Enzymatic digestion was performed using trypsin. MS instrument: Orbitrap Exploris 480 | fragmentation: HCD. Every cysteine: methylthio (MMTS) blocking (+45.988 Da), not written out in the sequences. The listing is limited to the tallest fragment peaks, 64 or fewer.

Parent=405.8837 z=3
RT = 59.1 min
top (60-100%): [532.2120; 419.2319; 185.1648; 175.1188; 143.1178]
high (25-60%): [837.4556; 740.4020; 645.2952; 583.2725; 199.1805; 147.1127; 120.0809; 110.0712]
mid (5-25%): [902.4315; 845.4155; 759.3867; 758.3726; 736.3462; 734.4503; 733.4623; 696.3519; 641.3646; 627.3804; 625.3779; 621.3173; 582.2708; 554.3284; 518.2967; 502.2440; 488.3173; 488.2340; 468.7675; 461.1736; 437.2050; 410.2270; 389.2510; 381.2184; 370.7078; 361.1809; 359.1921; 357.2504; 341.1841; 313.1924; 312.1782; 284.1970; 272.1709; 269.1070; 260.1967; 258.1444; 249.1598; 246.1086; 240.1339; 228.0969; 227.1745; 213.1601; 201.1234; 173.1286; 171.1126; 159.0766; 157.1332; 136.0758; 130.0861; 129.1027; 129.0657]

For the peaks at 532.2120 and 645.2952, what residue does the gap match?
Measured gap 113.0832 versus residue mass 113.0841: a match to leucine or isoleucine (L/I).

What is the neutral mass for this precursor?
1214.629 Da, obtained as 3 × (m/z − 1.00728).

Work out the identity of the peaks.
175.1188,y1 +R
312.1782,y2 +H
461.1736,y3 +C
532.2120,y4 +A
645.2952,y5 +L
758.3726,y6 +L
845.4155,y7 +S
902.4315,y8 +G
502.2440,y9++ +T
213.1601,b2 +LV
185.1648,a2
228.0969,int TGS-H2O
240.1339,int VTG-H2O
246.1086,int TGS
258.1444,int VTG
359.1921,int TGSL
110.0712,Imm-H

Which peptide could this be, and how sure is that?
1. LVTGSLLACHR [99%]